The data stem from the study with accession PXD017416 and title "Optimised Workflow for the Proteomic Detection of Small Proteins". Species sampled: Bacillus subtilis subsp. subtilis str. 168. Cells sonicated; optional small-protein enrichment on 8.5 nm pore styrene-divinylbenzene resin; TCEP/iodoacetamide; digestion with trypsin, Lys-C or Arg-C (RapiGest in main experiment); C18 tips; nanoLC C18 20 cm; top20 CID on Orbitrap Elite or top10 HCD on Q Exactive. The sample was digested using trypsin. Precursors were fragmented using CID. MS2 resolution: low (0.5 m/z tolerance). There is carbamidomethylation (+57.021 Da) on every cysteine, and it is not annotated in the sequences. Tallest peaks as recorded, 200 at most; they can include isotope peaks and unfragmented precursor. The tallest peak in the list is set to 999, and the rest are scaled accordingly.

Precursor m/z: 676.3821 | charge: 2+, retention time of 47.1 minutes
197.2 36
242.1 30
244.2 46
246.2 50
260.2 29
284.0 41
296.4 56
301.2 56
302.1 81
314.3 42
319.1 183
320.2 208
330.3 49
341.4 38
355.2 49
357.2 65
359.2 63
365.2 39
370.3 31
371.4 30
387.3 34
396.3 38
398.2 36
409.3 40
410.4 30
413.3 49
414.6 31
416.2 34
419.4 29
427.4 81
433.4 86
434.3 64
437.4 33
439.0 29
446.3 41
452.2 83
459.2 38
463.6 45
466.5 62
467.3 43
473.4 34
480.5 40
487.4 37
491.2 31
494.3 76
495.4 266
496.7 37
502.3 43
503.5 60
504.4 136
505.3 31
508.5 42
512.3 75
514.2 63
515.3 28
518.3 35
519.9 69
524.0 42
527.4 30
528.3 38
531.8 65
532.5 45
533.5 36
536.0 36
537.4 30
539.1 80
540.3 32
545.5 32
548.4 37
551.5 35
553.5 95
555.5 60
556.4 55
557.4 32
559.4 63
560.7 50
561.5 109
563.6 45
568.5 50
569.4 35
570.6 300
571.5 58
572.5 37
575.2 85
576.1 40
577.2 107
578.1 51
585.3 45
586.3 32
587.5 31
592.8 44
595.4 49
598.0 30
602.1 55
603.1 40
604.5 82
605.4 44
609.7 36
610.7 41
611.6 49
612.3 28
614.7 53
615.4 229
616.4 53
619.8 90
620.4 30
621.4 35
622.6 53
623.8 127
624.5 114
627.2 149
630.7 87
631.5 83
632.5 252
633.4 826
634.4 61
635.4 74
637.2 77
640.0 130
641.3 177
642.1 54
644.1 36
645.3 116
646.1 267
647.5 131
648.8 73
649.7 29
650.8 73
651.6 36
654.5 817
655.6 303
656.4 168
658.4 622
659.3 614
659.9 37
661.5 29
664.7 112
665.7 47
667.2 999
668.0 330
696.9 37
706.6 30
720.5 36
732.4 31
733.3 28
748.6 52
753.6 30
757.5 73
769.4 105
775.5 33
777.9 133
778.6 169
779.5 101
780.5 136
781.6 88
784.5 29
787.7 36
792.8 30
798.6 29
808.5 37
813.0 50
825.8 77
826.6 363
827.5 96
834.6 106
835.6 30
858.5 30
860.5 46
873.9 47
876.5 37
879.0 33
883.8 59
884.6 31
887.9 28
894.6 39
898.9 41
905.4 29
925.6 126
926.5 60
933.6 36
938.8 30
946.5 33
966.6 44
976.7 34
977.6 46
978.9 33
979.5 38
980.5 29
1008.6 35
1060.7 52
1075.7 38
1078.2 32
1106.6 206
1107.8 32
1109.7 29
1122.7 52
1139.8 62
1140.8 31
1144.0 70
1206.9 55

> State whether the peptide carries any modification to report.
Negative.

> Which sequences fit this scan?
LVTIVGHGAEEVK (confidence 99%)

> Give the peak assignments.
- 296.4: b3-H2O
- 314.3: b3
- 427.4: b4
- 504.4: y4
- 505.3: y4 isotope
- 508.5: b5-H2O
- 570.6: y11^2+
- 615.4: y6-NH3
- 616.4: y6-NH3 isotope
- 632.5: y6
- 667.2: prec-H2O^2+
- 720.5: b7
- 769.4: y7
- 826.6: y8
- 827.5: y8 isotope
- 925.6: y9
- 926.5: y9 isotope
- 977.6: b10
- 1106.6: b11
- 1139.8: y11
- 1140.8: y11 isotope